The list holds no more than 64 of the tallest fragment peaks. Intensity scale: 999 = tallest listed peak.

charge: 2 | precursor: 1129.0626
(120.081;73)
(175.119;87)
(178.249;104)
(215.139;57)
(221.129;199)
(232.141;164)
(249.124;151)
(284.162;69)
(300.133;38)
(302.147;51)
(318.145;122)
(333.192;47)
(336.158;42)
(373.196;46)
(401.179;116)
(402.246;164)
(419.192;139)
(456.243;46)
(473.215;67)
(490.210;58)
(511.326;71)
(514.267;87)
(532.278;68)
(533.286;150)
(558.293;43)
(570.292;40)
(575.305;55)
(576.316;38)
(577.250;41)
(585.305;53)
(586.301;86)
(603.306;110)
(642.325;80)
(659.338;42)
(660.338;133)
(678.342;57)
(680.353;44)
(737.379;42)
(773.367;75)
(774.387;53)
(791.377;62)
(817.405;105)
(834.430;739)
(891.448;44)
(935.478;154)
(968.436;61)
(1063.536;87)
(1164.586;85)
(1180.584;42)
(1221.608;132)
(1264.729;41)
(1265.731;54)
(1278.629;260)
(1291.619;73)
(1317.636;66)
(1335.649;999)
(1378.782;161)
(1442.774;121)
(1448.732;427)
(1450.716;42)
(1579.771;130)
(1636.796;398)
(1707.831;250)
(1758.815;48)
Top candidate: TFSTLAGMIGGGTQTPGFMGIGR 99%
Modifications: none
Error: +3.3 ppm
Intensity explained: 72%
From protein: Carbon monoxide dehydrogenase/acetyl-CoA synthase subunit alpha (P27988)
Residues: 627-649
Measured neutral mass: 2256.111 Da
Specificity: one end was not made by the enzyme
Order not fixed by the main ion series: T1-F2, T4-L5, G20-I21
Labelled peaks:
120.081	immonium F
175.119	y1
215.139	internal-TL
221.129	a2
232.141	y2
249.124	b2
318.145	b3-H2O
336.158	b3
402.246	y4
419.192	b4-H2O
490.210	internal-PGFMG
532.278	b5-H2O
533.286	y5
660.338	b7-H2O
678.342	b7
680.353	y6
737.379	y7
791.377	b8-H2O
817.405	y8-NH3
834.430	y8
935.478	y9
1063.536	y10
1164.586	y11
1221.608	y12
1278.629	y13
1317.636	y14-H2O
1335.649	y14
1448.732	y15
1579.771	y16
1636.796	y17
1707.831	y18

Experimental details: Origin (species): Moorella thermoacetica ATCC 39073. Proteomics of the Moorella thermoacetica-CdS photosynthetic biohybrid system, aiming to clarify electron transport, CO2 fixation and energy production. Experimental condition: strain: ATCC 39073. Digestion protease: trypsin. Data were collected with HCD fragmentation on Orbitrap Fusion Lumos.